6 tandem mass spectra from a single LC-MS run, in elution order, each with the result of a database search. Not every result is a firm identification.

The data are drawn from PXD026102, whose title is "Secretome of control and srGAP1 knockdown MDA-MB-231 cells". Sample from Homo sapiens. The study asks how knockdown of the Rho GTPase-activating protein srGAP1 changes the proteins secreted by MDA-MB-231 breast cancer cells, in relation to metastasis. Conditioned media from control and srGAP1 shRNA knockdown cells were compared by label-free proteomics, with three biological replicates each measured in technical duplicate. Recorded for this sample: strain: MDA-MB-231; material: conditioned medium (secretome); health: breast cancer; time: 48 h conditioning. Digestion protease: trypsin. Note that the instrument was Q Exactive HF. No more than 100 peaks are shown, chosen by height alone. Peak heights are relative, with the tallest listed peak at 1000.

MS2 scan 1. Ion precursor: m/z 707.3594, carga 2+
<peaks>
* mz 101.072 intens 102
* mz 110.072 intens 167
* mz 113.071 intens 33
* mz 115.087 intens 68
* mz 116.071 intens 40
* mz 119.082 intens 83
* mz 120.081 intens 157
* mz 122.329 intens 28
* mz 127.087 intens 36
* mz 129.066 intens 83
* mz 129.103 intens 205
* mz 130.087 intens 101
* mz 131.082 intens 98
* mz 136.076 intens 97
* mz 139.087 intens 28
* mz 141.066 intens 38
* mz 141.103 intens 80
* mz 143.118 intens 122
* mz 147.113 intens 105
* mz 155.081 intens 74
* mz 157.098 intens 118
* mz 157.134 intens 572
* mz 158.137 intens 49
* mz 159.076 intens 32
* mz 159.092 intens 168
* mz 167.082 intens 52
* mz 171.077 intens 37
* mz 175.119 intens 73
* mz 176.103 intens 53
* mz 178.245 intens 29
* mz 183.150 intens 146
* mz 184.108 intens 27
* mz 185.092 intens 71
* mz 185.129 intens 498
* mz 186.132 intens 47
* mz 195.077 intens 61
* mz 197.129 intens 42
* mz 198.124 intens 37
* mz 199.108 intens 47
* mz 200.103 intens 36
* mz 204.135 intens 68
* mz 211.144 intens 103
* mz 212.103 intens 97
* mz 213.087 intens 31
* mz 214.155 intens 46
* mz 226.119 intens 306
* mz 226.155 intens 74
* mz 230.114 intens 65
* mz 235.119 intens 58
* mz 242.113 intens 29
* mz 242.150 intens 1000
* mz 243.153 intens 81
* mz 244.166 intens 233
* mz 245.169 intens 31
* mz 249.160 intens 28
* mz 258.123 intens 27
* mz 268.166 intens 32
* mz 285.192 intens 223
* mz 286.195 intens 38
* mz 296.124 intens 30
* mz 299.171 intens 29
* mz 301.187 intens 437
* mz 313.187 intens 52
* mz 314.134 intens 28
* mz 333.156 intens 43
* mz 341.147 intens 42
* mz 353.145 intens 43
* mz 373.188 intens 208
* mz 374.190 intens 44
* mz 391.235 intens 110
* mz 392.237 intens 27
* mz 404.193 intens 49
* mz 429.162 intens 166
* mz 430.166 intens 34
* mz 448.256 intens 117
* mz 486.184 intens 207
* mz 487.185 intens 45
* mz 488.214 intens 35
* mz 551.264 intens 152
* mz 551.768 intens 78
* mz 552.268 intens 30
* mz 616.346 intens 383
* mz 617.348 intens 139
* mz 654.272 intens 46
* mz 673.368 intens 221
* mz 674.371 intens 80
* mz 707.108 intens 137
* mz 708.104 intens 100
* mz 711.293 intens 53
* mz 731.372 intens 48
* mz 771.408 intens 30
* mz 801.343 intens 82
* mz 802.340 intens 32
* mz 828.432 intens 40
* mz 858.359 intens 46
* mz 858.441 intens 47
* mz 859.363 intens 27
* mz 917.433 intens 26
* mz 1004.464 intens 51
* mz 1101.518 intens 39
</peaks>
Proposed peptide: LAGAPSE[Carbamidomethyl]DPQFPK
Probability correct: 0.75
Alternatives: something else - 0.25
Assignments: immonium Q 101.072, immonium F 120.081, y1-H2O+ 129.103, y1-NH3+ 130.087, y1+ 147.113, a2+ 157.134, a2+ isotope 158.137, b2+ 185.129, b2+ isotope 186.132, internal AGA 200.103, a3+ 214.155, internal GAP 226.119, y2-H2O+ 226.155, b3+ 242.150, b3+ isotope 243.153, y2+ 244.166, y2+ isotope 245.169, a4+ 285.192, a4+ isotope 286.195, b4+ 313.187, internal DPQ 341.147, internal PQF 373.188, internal PQF isotope 374.190, y3+ 391.235, y3+ isotope 392.237, internal PSE[Carbamidomethyl]D 486.184, internal PSE[Carbamidomethyl]D isotope 487.185, internal DPQF 488.214, y9++ 551.264, y9++ isotope 551.768, y9++ 2nd isotope 552.268, y5+ 616.346, y5+ isotope 617.348, internal PSE[Carbamidomethyl]DPQ 711.293, y6+ 731.372, y7+ 917.433, y8+ 1004.464, y9+ 1101.518

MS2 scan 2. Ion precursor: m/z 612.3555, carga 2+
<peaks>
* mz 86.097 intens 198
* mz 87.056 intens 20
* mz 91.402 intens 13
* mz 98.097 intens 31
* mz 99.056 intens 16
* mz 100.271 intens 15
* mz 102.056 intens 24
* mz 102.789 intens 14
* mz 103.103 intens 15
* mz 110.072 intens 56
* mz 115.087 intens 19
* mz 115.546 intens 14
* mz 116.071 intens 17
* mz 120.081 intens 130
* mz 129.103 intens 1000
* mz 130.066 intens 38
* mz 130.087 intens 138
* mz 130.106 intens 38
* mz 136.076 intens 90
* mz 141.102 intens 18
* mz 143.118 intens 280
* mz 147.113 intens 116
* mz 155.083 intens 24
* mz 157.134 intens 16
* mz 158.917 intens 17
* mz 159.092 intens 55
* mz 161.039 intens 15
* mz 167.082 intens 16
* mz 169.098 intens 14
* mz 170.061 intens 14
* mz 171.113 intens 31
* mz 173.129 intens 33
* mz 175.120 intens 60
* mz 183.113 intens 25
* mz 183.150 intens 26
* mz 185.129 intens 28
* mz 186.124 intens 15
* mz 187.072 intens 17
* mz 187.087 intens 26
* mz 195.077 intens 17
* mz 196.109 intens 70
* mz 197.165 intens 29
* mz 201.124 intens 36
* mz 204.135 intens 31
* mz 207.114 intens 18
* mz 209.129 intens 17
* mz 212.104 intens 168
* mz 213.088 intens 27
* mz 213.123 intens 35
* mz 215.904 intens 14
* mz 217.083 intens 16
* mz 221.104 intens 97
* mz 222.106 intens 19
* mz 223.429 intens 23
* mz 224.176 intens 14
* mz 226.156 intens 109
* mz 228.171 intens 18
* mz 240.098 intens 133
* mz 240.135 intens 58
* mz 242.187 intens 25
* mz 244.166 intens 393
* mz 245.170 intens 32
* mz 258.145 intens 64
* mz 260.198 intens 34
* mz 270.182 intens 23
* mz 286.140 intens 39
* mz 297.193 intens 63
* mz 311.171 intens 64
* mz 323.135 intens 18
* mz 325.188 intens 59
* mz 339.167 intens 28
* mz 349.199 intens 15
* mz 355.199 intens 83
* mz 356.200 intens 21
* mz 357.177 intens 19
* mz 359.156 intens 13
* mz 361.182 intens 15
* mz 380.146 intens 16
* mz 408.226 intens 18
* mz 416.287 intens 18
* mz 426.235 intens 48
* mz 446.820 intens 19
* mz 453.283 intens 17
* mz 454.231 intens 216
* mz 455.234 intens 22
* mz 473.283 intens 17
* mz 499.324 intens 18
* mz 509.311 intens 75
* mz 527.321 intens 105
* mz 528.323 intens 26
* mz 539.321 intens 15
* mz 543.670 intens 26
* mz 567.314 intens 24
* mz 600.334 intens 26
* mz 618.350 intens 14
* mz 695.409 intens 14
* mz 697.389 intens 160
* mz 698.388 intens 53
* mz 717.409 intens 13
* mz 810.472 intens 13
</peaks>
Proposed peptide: [Formyl]-TGVKLPGGLEPK
Probability correct: 0.70
Alternatives: TGVK[Formyl]LPGGLEPK - 0.10; something else - 0.20
The site of the modification is ambiguous.
Protein match: Insulin-like growth factor-binding protein 4 (IGFBP4, P22692)
Assignments under the best match: immonium L/I 86.097, a1+ 102.056, y1-H2O+ 129.103, y1-NH3+ 130.087, y1-H2O+ isotope 130.106, y1+ 147.113, b2+ 187.072, internal PGG 212.104, y2-H2O+ 226.156, y2+ 244.166, y2+ isotope 245.170, a3+ 258.145, b3+ 286.140, internal LPGG 325.188, y7++ 349.199, y3-H2O+ 355.199, y3-H2O+ isotope 356.200, internal GGLE 357.177, internal PGGLE 454.231, internal PGGLE isotope 455.234, a5+ 499.324, b5-H2O+ 509.311, b5+ 527.321, b5+ isotope 528.323, y11-NH3++ 539.321, y6+ 600.334, y7+ 697.389, y7+ isotope 698.388, y8+ 810.472

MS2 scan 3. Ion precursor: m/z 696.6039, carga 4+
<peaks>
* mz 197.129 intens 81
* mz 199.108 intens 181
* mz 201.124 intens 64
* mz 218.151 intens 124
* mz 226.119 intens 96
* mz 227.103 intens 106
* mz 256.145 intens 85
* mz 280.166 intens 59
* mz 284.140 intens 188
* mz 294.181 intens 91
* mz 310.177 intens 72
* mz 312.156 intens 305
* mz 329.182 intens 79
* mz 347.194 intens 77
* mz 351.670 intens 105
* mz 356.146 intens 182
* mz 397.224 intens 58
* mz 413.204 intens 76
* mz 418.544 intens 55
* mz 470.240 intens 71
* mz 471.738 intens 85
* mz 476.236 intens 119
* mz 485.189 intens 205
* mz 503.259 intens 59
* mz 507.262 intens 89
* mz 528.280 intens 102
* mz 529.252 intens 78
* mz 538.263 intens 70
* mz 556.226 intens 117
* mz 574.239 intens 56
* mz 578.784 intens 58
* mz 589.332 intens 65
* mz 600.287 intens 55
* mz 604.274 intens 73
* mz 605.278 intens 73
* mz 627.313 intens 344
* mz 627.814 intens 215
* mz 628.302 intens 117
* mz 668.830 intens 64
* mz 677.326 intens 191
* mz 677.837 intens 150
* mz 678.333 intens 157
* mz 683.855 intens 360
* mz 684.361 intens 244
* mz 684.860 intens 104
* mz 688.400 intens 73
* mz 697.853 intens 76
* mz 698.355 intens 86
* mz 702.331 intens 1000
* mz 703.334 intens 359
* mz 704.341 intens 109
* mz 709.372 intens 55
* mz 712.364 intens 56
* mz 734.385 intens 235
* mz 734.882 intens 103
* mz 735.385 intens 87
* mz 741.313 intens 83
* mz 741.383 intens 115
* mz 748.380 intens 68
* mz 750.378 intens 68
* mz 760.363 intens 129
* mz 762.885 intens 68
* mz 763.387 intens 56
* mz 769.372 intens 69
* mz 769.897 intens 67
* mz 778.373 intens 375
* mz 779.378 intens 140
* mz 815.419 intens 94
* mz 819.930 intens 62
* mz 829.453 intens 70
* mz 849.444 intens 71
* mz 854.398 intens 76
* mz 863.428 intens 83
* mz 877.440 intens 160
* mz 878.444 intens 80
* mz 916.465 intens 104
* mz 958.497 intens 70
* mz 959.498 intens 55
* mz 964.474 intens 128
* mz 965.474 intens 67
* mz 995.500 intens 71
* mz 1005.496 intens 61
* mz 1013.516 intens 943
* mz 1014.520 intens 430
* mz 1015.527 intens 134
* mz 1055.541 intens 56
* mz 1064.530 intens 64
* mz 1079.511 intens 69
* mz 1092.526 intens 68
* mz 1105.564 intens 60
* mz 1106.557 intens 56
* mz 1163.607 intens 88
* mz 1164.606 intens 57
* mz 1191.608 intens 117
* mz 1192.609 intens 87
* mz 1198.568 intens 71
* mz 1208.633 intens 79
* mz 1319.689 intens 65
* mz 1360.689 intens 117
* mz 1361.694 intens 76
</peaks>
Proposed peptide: [Carbamidomethyl]-VATPVDWKDGDSVMVLPTIPEEEAK
Probability correct: 0.35
Alternatives: something else - 0.65
Assignments: y2-NH3+ 201.124, y2+ 218.151, internal PVD 312.156, b3+ 329.182, y3+ 347.194, y6++ 351.670, internal PEE 356.146, internal TPVD 413.204, y4+ 476.236, internal PEEE 485.189, y9++ 507.262, internal PEEEA 556.226, y5+ 605.278, y6+ 702.331, y6+ isotope 703.334, y6+ 2nd isotope 704.341, y7+ 815.419, y8+ 916.465, y9-H2O+ 995.500, y9+ 1013.516, y9+ isotope 1014.520, y9+ 2nd isotope 1015.527, y11-NH3+ 1208.633

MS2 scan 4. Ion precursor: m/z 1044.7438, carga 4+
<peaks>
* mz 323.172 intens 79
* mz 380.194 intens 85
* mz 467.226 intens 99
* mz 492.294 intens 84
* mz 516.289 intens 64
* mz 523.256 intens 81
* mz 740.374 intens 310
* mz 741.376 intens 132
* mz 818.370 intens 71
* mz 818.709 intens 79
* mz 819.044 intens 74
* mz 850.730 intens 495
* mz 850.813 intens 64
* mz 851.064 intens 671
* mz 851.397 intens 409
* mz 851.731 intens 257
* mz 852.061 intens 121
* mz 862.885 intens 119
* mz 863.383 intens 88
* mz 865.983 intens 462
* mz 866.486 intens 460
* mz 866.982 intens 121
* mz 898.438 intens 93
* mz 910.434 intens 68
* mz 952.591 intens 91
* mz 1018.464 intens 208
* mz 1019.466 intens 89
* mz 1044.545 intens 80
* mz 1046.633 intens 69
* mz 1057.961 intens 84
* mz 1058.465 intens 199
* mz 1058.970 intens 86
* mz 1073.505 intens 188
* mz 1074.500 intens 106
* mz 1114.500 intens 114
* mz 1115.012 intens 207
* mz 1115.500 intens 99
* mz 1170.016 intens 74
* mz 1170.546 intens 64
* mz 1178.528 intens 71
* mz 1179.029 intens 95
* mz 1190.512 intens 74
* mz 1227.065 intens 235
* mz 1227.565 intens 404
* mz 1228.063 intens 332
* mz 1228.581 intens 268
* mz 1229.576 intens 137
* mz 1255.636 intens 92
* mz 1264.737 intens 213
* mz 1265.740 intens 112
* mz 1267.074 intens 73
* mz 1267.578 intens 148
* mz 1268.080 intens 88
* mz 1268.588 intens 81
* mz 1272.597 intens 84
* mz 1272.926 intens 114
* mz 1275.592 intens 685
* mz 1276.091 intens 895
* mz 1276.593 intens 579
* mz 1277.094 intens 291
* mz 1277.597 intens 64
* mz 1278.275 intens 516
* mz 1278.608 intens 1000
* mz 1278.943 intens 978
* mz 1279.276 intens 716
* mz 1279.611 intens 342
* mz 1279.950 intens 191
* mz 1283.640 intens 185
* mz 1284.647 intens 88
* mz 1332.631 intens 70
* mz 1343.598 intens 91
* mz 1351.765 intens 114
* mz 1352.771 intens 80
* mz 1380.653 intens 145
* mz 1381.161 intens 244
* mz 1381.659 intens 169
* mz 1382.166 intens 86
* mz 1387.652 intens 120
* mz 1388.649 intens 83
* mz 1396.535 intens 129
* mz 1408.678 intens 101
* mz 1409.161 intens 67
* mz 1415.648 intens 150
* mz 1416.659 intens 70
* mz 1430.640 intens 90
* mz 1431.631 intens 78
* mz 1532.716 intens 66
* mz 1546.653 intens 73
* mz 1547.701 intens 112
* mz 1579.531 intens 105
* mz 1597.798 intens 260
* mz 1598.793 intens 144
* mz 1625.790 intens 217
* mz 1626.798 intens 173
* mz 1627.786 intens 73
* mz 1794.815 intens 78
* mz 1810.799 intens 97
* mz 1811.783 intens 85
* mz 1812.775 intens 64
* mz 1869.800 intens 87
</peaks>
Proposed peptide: ENVPENSRPATGYPLPPQIFNESQYRGDYDAFFEAR picked at isotope +1
Probability correct: 0.85
Alternatives: something else - 0.15
Modifications: none
Molecular formula: C187H268N50O60
Backbone bonds with an ion: 12 of 35
Protein match: Adapter SH3BGRL (SH3BGRL, O75368)
Residues whose order the peaks leave open: E1-V3, P4-Y13, P14-L15, F20-E22, S23-R26, G27-D28, Y29-D30, A31-F33, E34-R36
Assignments: internal PPQ 323.172, y6+ 740.374, y6+ isotope 741.376, y20+++ 818.370, y20+++ isotope 818.709, y20+++ 2nd isotope 819.044, y21+++ 850.730, y21+++ isotope 851.064, y21+++ 2nd isotope 851.397, y21+++ 3rd isotope 851.731, y14++ 862.885, y14++ isotope 863.383, b17++ 910.434, y8+ 1018.464, y8+ isotope 1019.466, y17++ 1057.961, y17++ isotope 1058.465, y17++ 2nd isotope 1058.970, y18++ 1114.500, y19-NH3++ 1170.016, y19++ 1178.528, y19++ isotope 1179.029, y10+ 1190.512, y20++ 1227.065, y20++ isotope 1227.565, y20++ 2nd isotope 1228.063, y21-NH3++ 1267.074, b33+++ 1267.578, y21++ 1275.592, y21++ isotope 1276.091, y21++ 2nd isotope 1276.593, y21++ 3rd isotope 1277.094, y33+++ 1278.275, y33+++ isotope 1278.608, y33+++ 2nd isotope 1278.943, y33+++ 3rd isotope 1279.276, y23++ 1380.653, y23++ isotope 1381.161, y23++ 2nd isotope 1381.659, y23++ 3rd isotope 1382.166, a13+ 1387.652, a13+ isotope 1388.649, b13+ 1415.648, b13+ isotope 1416.659, y26-NH3++ 1532.716, a15+ 1597.798, a15+ isotope 1598.793, b15+ 1625.790, b15+ isotope 1626.798, y31-H2O++ 1794.815

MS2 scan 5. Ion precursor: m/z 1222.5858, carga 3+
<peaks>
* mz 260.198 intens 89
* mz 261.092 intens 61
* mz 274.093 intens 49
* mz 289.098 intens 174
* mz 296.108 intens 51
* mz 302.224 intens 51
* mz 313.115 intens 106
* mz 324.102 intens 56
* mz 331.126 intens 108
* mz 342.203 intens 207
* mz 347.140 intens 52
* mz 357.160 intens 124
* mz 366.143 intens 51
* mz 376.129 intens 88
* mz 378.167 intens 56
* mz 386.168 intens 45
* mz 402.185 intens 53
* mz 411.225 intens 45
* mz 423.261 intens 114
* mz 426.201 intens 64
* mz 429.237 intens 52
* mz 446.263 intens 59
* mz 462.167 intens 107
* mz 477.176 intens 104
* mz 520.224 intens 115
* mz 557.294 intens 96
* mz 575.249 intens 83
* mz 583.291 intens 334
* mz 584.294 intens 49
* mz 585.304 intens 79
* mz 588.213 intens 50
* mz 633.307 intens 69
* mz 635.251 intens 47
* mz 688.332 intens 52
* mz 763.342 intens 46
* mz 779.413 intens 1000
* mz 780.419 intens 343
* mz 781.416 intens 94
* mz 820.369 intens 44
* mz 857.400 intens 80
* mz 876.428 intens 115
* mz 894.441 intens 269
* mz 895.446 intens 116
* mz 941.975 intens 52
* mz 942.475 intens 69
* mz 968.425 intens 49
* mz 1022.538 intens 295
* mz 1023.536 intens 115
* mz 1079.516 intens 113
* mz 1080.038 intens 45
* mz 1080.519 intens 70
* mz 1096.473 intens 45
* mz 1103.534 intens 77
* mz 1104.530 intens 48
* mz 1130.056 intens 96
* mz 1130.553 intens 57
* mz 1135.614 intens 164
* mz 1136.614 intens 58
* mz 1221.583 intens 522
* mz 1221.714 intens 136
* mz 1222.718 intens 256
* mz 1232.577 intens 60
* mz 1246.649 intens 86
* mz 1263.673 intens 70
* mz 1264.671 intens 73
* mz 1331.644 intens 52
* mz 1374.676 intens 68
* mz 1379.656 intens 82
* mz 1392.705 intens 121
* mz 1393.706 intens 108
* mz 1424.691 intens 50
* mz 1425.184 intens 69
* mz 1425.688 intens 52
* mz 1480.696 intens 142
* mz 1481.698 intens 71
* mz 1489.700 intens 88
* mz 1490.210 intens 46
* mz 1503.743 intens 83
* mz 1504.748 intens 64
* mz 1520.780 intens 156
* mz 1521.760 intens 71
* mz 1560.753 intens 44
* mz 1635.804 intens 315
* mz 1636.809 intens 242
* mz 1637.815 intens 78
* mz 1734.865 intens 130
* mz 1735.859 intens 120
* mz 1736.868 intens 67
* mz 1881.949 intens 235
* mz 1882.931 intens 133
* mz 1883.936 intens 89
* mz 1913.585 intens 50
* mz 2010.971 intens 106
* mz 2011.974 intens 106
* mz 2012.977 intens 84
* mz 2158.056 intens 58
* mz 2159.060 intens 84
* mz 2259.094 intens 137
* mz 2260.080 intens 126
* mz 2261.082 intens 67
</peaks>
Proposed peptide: LIDSQMETSC[Carbamidomethyl]QITFEFVDQEQLKDPVC[Carbamidomethyl]YLK picked at isotope +1
Probability correct: 0.98
Modifications: carbamidomethylation on C10 and carbamidomethylation on C27
Molecular formula: C160H250N38O54S3
Backbone bonds with an ion: 21 of 29
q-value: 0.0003
Protein match: Macrophage colony-stimulating factor 1 (CSF1, P09603)
Residues whose order the peaks leave open: L1-D3, T8-I12, P25-V26, L29-K30
Assignments: y2+ 260.198, internal ME 261.092, internal C[Carbamidomethyl]Q 289.098, internal C[Carbamidomethyl]Y-CO 296.108, internal DSQ-H2O 313.115, internal C[Carbamidomethyl]Y 324.102, internal DSQ 331.126, b3+ 342.203, internal SQM 347.140, internal PVC[Carbamidomethyl] 357.160, internal SC[Carbamidomethyl]Q 376.129, internal TFE 378.167, internal QEQ 386.168, b4-H2O+ 411.225, y3+ 423.261, b4+ 429.237, internal DSQM 462.167, internal TSC[Carbamidomethyl]Q 477.176, internal PVC[Carbamidomethyl]Y 520.224, b5+ 557.294, y4+ 583.291, y4+ isotope 584.294, internal PVC[Carbamidomethyl]YL 633.307, b6+ 688.332, y6+ 779.413, y6+ isotope 780.419, y6+ 2nd isotope 781.416, y7-H2O+ 876.428, y7+ 894.441, y7+ isotope 895.446, y8+ 1022.538, y8+ isotope 1023.536, y17++ 1079.516, y18++ 1130.056, y18++ isotope 1130.553, y9+ 1135.614, y9+ isotope 1136.614, y10-NH3+ 1246.649, y10+ 1263.673, y10+ isotope 1264.671, y11+ 1392.705, y11+ isotope 1393.706, y23++ 1424.691, y23++ isotope 1425.184, y23++ 2nd isotope 1425.688, y24-NH3++ 1480.696, y12-NH3+ 1503.743, y12-NH3+ isotope 1504.748, y12+ 1520.780, y13+ 1635.804, y13+ isotope 1636.809, y13+ 2nd isotope 1637.815, y14+ 1734.865, y14+ isotope 1735.859, y14+ 2nd isotope 1736.868, y15+ 1881.949, y16+ 2010.971, y16+ isotope 2011.974, y16+ 2nd isotope 2012.977, y17+ 2158.056, y17+ isotope 2159.060, y18+ 2259.094, y18+ isotope 2260.080, y18+ 2nd isotope 2261.082

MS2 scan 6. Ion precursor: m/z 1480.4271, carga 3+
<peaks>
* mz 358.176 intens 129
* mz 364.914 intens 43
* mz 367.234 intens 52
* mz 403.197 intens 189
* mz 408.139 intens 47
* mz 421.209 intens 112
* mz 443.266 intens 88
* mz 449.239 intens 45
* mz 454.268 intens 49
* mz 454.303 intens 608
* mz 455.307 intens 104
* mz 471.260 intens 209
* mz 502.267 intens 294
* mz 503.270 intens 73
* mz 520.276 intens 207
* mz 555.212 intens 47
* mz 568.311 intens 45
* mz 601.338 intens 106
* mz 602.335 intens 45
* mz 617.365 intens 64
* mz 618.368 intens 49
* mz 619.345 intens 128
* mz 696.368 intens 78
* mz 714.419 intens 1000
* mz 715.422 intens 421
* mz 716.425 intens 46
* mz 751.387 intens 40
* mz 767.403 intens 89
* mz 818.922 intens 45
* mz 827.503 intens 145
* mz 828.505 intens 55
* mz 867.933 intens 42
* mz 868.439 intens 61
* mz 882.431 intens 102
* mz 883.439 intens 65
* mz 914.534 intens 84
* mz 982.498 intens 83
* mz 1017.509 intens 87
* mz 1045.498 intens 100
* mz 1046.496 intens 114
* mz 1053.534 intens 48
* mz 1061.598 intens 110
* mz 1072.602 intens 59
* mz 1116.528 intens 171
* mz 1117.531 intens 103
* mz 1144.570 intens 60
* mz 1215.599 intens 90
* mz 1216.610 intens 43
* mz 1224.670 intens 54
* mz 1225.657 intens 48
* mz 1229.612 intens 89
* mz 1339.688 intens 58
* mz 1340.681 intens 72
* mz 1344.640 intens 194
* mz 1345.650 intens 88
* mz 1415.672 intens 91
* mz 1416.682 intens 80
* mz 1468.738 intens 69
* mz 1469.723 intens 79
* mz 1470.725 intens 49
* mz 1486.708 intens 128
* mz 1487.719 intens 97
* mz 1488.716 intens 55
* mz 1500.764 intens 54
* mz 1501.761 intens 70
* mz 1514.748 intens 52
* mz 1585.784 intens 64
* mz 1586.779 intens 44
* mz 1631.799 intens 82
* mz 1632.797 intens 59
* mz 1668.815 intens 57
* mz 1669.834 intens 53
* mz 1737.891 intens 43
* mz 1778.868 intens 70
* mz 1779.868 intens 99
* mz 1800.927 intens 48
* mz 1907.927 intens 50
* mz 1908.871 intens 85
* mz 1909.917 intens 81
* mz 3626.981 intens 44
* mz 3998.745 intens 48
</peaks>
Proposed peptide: VSVYAVPDKINQADYALDAAVTLLEFYEDYFSIPYPLPK picked at isotope +1
Probability correct: 0.85
Alternatives: VSVYAVPDKIN[Deamidated]QADYALDAAVTLLEFYEDYFSIPYPLPK - 0.10
A deamidated peptide is hard to tell from a heavier isotope of the unmodified one.
Modifications: none
Molecular formula: C211H309N43O62
Backbone bonds with an ion: 18 of 38
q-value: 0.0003
Protein match: Endoplasmic reticulum aminopeptidase 1 (ERAP1, Q9NZ08)
Residues whose order the peaks leave open: V1-Y4, P7-I10, N11-D14, Y15-A16, L17-A19, A20-E25, P36-K39
Assignments under the best match: internal PYP 358.176, internal YED 408.139, internal SVYA 421.209, b4+ 449.239, internal PDKI 454.268, y4+ 454.303, y4+ isotope 455.307, b9-H2O++ 471.260, b5-H2O+ 502.267, b5-H2O+ isotope 503.270, b5+ 520.276, internal FYED 555.212, internal PDKIN 568.311, b6-H2O+ 601.338, y5+ 617.365, y5+ isotope 618.368, b6+ 619.345, internal PDKINQ 696.368, y6+ 714.419, y6+ isotope 715.422, y6+ 2nd isotope 716.425, y7+ 827.503, y7+ isotope 828.505, b16++ 867.933, b16++ isotope 868.439, y8+ 914.534, b19++ 1017.509, y9+ 1061.598, b10+ 1072.602, b22-NH3++ 1144.570, y10+ 1224.670, y11+ 1339.688, y11+ isotope 1340.681, y12+ 1468.738, b14+ 1500.764, b14+ isotope 1501.761, y13+ 1631.799, y13+ isotope 1632.797, y14+ 1778.868, y14+ isotope 1779.868